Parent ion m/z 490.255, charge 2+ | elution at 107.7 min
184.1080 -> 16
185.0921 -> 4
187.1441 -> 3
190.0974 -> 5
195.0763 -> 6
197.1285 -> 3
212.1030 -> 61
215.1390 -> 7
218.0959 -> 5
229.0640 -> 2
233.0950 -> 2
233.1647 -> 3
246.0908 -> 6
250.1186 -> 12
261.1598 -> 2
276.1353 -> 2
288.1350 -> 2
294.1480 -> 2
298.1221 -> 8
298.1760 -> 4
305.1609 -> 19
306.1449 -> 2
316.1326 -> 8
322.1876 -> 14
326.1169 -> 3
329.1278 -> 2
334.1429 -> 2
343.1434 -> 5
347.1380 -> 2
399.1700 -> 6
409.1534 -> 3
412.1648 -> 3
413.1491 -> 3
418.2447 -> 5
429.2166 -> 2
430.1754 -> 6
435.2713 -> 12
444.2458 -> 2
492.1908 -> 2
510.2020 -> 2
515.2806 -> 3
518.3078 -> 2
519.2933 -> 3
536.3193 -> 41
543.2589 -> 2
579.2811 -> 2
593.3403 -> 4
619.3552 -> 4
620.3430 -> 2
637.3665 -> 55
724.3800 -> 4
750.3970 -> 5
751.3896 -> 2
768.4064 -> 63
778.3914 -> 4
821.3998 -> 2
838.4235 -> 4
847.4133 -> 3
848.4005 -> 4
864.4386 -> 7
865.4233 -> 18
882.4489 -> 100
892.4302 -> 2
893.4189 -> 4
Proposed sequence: PNMTTIFR
Estimated confidence: very high, 99%
Modifications: none
Formula: C43H70N12O12S
Theoretical neutral mass: 978.4957 Da
Intensity explained: 81%
Source protein: Purine nucleoside phosphorylase (deoD, Q8KBH2)
Position in protein: 260-267
Protein's organism: Chlorobaculum tepidum
Measured neutral mass: 978.495 Da
Peptide ends: one end was not made by the enzyme
Marked peaks:
184.1080 -> 16 = a_2
185.0921 -> 4 = ?
187.1441 -> 3 = int TI-28
190.0974 -> 5 = ?
195.0763 -> 6 = b_2-17
197.1285 -> 3 = int TI-18
212.1030 -> 61 = b_2
215.1390 -> 7 = int TI
218.0959 -> 5 = int NM-28
229.0640 -> 2 = ?
233.0950 -> 2 = int MT
233.1647 -> 3 = int IF-28
246.0908 -> 6 = int NM
250.1186 -> 12 = ?
261.1598 -> 2 = int IF
276.1353 -> 2 = ?
288.1350 -> 2 = ?
294.1480 -> 2 = ?
298.1221 -> 8 = ?
298.1760 -> 4 = ?
305.1609 -> 19 = y_2-17
306.1449 -> 2 = ?
316.1326 -> 8 = int MTT-18
322.1876 -> 14 = y_2
326.1169 -> 3 = b_3-17
329.1278 -> 2 = int NMT-18
334.1429 -> 2 = int MTT
343.1434 -> 5 = b_3
347.1380 -> 2 = int NMT
399.1700 -> 6 = ?
409.1534 -> 3 = ?
412.1648 -> 3 = ?
413.1491 -> 3 = ?
418.2447 -> 5 = y_3-17
429.2166 -> 2 = ?
430.1754 -> 6 = ?
435.2713 -> 12 = y_3
444.2458 -> 2 = ?
492.1908 -> 2 = ?
510.2020 -> 2 = ?
515.2806 -> 3 = ?
518.3078 -> 2 = y_4-18
519.2933 -> 3 = y_4-17
536.3193 -> 41 = y_4
543.2589 -> 2 = ?
579.2811 -> 2 = ?
593.3403 -> 4 = ?
619.3552 -> 4 = y_5-18
620.3430 -> 2 = y_5-17
637.3665 -> 55 = y_5
724.3800 -> 4 = ?
750.3970 -> 5 = y_6-18
751.3896 -> 2 = ?
768.4064 -> 63 = y_6
778.3914 -> 4 = ?
821.3998 -> 2 = ?
838.4235 -> 4 = ?
847.4133 -> 3 = ?
848.4005 -> 4 = ?
864.4386 -> 7 = y_7-18
865.4233 -> 18 = y_7-17
882.4489 -> 100 = y_7
892.4302 -> 2 = ?
893.4189 -> 4 = ?

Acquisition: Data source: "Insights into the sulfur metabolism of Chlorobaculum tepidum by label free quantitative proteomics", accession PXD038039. The sample is from Chlorobaculum tepidum TLS. Sample conditions: material: whole cell lysate; time: 20 hours post incubation. Enzyme used for proteolysis: trypsin. MS/MS fragmentation: HCD.